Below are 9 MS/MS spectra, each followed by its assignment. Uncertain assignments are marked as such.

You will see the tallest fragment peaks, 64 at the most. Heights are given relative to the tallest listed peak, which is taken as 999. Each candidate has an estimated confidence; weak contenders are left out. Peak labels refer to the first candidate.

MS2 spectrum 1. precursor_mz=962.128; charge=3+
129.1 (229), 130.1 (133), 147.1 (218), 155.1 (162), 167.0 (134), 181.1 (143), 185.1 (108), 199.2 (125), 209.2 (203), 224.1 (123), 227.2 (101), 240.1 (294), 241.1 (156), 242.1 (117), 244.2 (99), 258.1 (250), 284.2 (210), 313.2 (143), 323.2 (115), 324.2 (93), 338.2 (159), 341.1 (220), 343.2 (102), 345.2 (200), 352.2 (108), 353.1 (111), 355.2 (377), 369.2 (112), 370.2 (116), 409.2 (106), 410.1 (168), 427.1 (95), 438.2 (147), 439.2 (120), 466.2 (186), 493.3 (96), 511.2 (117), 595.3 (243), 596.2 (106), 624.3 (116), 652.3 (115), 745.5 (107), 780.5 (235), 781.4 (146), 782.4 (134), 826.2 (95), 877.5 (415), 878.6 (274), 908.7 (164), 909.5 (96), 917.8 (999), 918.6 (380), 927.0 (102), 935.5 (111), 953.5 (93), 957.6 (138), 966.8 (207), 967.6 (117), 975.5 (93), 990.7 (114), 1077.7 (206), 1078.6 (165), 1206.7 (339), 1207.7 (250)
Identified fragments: no ion series assigned
Candidate: no confident match
Neutral mass: 2883.362 Da

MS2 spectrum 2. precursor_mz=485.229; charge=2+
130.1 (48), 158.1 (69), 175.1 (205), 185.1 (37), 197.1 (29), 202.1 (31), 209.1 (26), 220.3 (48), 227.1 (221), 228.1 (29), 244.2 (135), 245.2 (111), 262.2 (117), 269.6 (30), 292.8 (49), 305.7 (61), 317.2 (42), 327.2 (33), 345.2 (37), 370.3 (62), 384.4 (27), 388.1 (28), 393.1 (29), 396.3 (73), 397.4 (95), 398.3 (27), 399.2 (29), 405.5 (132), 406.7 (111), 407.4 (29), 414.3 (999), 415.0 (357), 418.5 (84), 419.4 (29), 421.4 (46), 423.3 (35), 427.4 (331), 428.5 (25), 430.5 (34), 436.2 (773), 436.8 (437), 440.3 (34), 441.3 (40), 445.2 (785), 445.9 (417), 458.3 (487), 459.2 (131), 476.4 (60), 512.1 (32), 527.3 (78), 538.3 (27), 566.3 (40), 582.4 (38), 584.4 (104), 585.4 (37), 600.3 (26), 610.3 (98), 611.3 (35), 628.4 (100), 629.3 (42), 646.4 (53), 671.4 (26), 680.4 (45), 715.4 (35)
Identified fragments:
175.1: y1 +R
262.2: y2 +S
458.3: y4 +PV
244.2: b2 +SR
345.2: b3 +T
512.1: b4 +S[+79.9663]
158.1: y1-NH3
440.3: y4-H2O
441.3: y4-NH3
527.3: y5-H3PO4
628.4: y6-H3PO4
227.1: b2-NH3
327.2: b3-H2O
414.3: b4-H3PO4
610.3: b6-H3PO4
317.2: a3
436.2: prec-H3PO4++
459.2: y4 isotope
611.3: b6-H3PO4 isotope
629.3: y6-H3PO4 isotope
Candidate: SRTS[+79.9663]PVSR
Confidence: 98%
Molecular formula: C35H65N14O16P; Bond coverage: 5 of 7; From protein: Serine/arginine repetitive matrix protein 2 (Srrm2, Q8BTI8); Organism: Mus musculus; Neutral mass: 968.443 Da

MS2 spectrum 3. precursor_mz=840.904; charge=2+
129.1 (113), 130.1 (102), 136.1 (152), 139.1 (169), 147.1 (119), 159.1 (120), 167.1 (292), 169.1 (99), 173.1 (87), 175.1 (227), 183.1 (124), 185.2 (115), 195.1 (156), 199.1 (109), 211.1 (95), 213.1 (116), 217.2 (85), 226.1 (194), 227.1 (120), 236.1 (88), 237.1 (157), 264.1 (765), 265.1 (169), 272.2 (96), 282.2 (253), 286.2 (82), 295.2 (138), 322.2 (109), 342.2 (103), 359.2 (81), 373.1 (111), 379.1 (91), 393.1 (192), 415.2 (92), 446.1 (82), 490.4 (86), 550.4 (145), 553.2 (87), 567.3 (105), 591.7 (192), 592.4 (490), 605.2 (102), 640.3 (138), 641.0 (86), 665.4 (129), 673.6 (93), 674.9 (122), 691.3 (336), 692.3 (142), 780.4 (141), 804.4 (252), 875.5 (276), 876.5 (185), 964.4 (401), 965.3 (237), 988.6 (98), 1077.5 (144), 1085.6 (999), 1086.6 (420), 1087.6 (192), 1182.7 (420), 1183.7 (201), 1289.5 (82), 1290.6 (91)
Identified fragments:
175.1: y1 +R
359.2: y3 +PS
446.1: y4 +S
691.3: y7 +GTS
804.4: y8 +I
875.5: y9 +A
988.6: y10 +L
1085.6: y11 +P
1182.7: y12 +P
342.2: y3-NH3
674.9: y14-H3PO4++
217.2: b2-H2O
692.3: y7 isotope
876.5: y9 isotope
1086.6: y11 isotope
1183.7: y12 isotope
Candidate: FSS[+79.9663]PPPLAIGTSSPSR
Confidence: 85%
Other contenders: FS[+79.9663]SPPPLAIGTSSPSR 15%
Same sequence; the site is what is uncertain.
Molecular formula: C71H114N19O26P; Bond coverage: 9 of 15; From protein: Ras-specific guanine nucleotide-releasing factor 1 (Rasgrf1, P27671); Organism: Mus musculus; Neutral mass: 1679.793 Da

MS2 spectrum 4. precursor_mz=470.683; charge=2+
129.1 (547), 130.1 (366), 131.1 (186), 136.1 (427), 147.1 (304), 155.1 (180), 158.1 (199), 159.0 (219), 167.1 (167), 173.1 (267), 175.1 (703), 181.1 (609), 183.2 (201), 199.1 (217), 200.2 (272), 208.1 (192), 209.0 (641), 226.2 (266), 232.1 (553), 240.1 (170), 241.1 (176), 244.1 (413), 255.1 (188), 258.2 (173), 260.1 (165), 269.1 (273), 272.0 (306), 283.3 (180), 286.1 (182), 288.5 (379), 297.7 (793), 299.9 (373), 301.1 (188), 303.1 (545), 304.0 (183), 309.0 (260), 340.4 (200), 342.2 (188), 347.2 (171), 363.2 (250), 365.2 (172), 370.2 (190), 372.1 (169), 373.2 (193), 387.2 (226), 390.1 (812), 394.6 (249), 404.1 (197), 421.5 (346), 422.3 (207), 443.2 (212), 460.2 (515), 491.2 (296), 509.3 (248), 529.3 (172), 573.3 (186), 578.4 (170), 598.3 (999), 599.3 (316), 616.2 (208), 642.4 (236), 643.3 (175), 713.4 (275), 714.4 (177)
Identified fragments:
175.1: y1 +R
232.1: y2 +G
363.2: y3 +M
460.2: y4 +P
578.4: b5
158.1: y1-NH3
529.3: y5-H3PO4
616.2: y6-H3PO4
713.4: y7-H3PO4
209.0: b2-H2O
199.1: a2
286.1: a3
421.5: prec-H3PO4++
Candidate: EPSS[+79.9663]PMGR
Confidence: 60%
Other contenders: EPS[+79.9663]SPMGR 35%
Same sequence; the site is what is uncertain.
From protein: DENN domain-containing protein 4B (Dennd4b, Q3U1Y4); Organism: Mus musculus; Neutral mass: 939.351 Da

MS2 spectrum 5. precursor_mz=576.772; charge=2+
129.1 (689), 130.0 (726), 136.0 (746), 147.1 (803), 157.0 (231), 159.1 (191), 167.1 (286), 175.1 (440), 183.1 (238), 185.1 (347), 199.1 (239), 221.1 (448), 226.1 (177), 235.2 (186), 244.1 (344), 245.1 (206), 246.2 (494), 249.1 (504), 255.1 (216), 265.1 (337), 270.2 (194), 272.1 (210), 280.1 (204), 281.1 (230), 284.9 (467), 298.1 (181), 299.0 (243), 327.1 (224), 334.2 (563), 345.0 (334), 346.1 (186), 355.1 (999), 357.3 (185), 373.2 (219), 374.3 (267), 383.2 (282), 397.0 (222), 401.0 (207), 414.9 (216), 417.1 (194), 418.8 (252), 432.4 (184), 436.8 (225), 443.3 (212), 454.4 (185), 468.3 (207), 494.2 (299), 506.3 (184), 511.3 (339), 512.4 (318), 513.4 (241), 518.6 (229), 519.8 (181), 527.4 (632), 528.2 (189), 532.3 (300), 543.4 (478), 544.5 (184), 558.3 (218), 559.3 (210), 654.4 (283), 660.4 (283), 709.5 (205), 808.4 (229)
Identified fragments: no ion series assigned
Candidate: no confident match
Neutral mass: 1151.529 Da

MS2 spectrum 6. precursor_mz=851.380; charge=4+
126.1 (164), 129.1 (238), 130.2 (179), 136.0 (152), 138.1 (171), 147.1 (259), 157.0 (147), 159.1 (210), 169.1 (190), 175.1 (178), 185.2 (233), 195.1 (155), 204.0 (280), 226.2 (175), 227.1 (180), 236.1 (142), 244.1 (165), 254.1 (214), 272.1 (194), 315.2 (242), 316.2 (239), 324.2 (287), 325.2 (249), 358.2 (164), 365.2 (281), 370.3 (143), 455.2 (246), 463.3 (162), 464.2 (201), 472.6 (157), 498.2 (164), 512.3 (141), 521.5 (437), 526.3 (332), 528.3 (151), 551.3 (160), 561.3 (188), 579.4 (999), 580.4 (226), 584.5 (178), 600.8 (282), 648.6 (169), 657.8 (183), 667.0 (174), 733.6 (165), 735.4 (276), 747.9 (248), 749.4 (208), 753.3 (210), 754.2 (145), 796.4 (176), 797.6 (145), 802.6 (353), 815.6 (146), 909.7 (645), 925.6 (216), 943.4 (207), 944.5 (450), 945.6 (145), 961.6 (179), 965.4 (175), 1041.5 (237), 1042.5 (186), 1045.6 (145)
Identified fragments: no ion series assigned
Candidate: no peptide assigned
Neutral mass: 3401.491 Da

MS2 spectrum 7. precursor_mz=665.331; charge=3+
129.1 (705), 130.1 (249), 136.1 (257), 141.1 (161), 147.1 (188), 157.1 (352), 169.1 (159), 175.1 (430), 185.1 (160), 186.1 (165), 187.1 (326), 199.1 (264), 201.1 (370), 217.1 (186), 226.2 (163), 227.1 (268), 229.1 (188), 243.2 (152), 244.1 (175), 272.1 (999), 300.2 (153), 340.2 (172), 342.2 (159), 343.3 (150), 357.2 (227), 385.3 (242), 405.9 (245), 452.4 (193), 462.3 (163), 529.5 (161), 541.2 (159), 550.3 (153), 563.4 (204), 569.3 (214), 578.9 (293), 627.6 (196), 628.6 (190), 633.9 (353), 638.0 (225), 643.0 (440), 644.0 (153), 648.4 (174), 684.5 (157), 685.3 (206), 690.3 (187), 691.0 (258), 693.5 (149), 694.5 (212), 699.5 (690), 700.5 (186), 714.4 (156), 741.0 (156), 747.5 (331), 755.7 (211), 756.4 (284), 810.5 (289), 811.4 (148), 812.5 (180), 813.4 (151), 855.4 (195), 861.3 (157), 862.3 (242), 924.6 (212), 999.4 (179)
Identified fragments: no ion series assigned
Candidate: no peptide assigned
Neutral mass: 1992.971 Da

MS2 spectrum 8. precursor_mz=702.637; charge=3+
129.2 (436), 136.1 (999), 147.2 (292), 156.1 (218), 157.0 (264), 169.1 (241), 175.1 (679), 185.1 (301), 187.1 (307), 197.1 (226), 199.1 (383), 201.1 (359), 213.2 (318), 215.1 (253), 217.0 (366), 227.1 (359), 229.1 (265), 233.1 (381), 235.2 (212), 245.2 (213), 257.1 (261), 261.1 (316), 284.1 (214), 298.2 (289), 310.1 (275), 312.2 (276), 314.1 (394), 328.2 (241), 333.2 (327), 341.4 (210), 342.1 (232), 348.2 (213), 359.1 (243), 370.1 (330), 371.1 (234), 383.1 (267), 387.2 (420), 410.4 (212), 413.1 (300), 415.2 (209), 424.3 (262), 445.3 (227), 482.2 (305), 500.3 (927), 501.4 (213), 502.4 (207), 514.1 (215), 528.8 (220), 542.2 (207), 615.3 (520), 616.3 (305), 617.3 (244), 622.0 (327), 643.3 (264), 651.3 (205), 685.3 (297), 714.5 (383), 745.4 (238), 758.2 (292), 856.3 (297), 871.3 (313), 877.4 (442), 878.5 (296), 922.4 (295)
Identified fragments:
175.1: y1 +R
387.2: y3 +PD
500.3: y4 +L
615.3: y5 +D
714.5: y6 +V
877.4: y7 +Y
856.3: b7
185.1: b2-H3PO4
298.2: b3-H3PO4
514.1: b5-H3PO4
643.3: b6-H3PO4
758.2: b7-H3PO4
136.1: imm(Y)
501.4: y4 isotope
878.5: y7 isotope
Candidate: S[+79.9663]DLSEEDLPYYVDLPDR
Confidence: 80%
Other contenders: SDLS[+79.9663]EEDLPYYVDLPDR 20%
Same sequence; the site is what is uncertain.
From protein: Protein DOP1B (Dop1b, Q3UHQ6); Organism: Mus musculus; Neutral mass: 2104.889 Da

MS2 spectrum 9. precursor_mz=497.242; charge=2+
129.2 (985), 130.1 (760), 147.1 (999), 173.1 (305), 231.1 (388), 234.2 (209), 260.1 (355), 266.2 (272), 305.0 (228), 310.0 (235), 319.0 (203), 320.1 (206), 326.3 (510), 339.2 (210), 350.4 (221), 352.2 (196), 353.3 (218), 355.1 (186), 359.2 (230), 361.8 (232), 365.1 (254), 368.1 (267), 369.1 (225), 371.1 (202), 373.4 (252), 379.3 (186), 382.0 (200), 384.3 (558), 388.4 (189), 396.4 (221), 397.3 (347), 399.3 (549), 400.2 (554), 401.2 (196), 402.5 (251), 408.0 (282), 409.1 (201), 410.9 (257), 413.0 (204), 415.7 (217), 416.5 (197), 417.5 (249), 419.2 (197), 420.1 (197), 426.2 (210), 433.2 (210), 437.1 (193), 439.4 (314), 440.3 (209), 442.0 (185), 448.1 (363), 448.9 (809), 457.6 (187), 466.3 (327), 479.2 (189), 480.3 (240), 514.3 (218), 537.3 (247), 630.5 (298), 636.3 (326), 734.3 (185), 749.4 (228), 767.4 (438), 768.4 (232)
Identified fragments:
147.1: y1 +K
260.1: y2 +L
359.2: y3 +V
433.2: y7++
266.2: b2 +KH
353.3: b3 +S
734.3: b6 +S[+79.9663]DV
129.2: y1-H2O
630.5: y6-H3PO4
767.4: y7-H3PO4
384.3: y7-H3PO4++
537.3: b5-H3PO4
636.3: b6-H3PO4
749.4: b7-H3PO4
448.1: prec-H3PO4++
768.4: y7-H3PO4 isotope
Candidate: KHSS[+79.9663]DVLK
Confidence: 90%
Other contenders: KHS[+79.9663]SDVLK 10%
Same sequence; the site is what is uncertain.
Molecular formula: C39H69N12O16P; Bond coverage: 6 of 7; From protein: Ras-specific guanine nucleotide-releasing factor 1 (Rasgrf1, P27671); Organism: Mus musculus; Neutral mass: 992.469 Da

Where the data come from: The sample originates from Mus musculus. MS instrument: Orbitrap Fusion Lumos. Fragments were measured at unit resolution, so match them within 0.5 m/z.